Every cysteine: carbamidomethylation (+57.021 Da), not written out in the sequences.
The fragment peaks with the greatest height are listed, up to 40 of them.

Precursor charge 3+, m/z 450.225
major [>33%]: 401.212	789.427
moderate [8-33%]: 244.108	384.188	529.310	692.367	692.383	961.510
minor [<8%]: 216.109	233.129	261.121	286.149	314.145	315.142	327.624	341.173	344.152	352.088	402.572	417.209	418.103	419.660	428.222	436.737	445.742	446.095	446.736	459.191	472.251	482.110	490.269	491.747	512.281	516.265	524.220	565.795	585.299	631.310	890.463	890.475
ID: SGGWATPYKPER
Reliability: 99%
Also possible: none
PTMs: none | Intensity explained: 71% | Bond coverage: 7 of 11 | Protein's organism: Caulobacter vibrioides
Peak assignments:
244.108 → int(GW)
286.149 → y2-H2O
384.188 → y3-NH3
401.212 → y3
436.737 → y7-H2O++
445.742 → y7++
459.191 → b5
472.251 → y8-H2O++
490.269 → int(TPYK)
512.281 → y4-NH3
529.310 → y4
565.795 → y9-NH3++
631.310 → y11++
692.367 → y5
789.427 → y6
890.475 → y7
961.510 → y8

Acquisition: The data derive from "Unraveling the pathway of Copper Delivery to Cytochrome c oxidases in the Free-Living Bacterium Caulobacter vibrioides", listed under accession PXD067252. The sample was taken from Caulobacter vibrioides NA1000. Conditions of this sample: strain: NA1000; material: whole cells. Digestion of the proteins employed trypsin. Spectrometer: timsTOF Pro.